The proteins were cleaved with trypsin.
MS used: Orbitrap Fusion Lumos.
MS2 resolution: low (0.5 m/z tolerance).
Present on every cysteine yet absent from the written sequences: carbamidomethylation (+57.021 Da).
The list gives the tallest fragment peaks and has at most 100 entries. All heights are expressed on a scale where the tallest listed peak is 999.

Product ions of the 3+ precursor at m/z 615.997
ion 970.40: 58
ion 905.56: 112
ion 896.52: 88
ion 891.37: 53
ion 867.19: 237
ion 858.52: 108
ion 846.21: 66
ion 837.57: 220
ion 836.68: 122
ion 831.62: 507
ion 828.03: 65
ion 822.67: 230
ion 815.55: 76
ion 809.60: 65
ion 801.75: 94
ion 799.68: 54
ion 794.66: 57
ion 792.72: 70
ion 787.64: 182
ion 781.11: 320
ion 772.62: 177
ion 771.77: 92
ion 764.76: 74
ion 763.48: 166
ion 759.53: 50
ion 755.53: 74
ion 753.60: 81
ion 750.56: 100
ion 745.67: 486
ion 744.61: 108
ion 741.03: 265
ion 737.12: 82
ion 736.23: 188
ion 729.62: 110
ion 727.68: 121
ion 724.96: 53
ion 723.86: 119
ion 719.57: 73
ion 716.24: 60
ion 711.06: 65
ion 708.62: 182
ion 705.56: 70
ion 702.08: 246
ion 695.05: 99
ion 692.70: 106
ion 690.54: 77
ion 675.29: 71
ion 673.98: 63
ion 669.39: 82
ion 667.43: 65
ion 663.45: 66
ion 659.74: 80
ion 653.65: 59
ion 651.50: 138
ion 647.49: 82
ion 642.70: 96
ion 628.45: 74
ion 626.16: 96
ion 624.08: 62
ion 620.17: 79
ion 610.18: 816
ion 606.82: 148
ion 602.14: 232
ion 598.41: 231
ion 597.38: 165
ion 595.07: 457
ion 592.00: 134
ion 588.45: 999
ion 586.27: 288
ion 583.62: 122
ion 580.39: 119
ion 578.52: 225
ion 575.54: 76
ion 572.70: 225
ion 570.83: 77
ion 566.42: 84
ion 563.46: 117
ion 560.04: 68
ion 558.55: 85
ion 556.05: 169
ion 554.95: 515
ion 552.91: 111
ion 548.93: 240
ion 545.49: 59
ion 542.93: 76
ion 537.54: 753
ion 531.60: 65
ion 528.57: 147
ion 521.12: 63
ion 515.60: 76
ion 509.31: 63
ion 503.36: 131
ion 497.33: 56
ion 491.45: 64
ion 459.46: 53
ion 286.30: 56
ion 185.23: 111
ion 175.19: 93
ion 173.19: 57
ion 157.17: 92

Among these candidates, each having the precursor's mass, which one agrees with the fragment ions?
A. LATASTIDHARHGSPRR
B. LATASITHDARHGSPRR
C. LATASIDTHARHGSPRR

A, sequence LATASTIDHARHGSPRR. Matches among the b and y ions: 16 for A, 13 for B and 13 for C.

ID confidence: 99%
Peak labels:
mz,ion
157.17,a2 or y1-H2O
175.19,y1
185.23,b2
286.30,b3
537.54,y9^2+
554.95,y15^3+
578.52,y16^3+
595.07,y10^2+
610.18,prec-H2O^3+
651.50,y11^2+
702.08,y12^2+
745.67,y13^2+
781.11,y14^2+
831.62,y15^2+
836.68,b16^2+
867.19,y16^2+